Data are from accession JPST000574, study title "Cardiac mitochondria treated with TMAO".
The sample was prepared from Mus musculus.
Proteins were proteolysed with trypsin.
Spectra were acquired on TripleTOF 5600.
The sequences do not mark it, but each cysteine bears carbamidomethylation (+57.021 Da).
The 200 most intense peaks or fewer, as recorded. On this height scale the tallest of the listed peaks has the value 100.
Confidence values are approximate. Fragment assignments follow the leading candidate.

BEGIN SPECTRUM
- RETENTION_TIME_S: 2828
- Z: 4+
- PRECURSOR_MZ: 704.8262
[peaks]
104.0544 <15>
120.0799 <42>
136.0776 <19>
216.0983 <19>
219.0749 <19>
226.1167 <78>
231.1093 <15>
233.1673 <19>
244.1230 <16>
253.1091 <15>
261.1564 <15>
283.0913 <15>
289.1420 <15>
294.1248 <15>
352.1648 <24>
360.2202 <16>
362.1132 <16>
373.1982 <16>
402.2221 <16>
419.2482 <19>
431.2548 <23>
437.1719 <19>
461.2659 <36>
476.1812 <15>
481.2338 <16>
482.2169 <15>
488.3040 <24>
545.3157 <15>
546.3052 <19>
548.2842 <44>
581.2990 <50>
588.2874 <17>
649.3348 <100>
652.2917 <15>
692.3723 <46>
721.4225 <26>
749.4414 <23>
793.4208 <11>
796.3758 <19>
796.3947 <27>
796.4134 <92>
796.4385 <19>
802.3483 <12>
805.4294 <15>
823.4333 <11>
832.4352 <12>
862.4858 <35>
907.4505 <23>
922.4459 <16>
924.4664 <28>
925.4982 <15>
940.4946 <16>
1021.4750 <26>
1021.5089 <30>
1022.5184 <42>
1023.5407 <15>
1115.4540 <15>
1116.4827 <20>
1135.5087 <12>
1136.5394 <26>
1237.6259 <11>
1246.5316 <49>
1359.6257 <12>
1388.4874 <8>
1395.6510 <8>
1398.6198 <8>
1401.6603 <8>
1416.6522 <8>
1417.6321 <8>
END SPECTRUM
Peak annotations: 419.25 (y3 +LMR) | 548.28 (y4 +E) | 649.33 (y5 +T) | 796.39 (y6 +F) | 924.47 (y7 +Q) | 1021.51 (y8 +P) | 1136.54 (y9 +D) | 1246.53 (b10) | 1359.63 (b11 +L) | 1416.65 (b12 +G) | 402.22 (y3-17) | 907.45 (y7-17) | 1398.62 (b12-18) | 104.05 (immonium M) | 120.08 (immonium F) | 136.08 (immonium Y)
Top hit: LDWSHNFTNMLGYTDPQFTELMR
Confidence: fairly confident, 90%
Modified residues: none | Elemental formula: C126H182N32O38S2 | Monoisotopic mass: 2815.2734 Da | Error: +0.8 ppm | Bond coverage: 10 of 22 | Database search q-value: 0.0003 | Precursor neutral mass: 2815.276 Da | Order not fixed by the main ion series: L1-M10, Y13-T14, L21-R23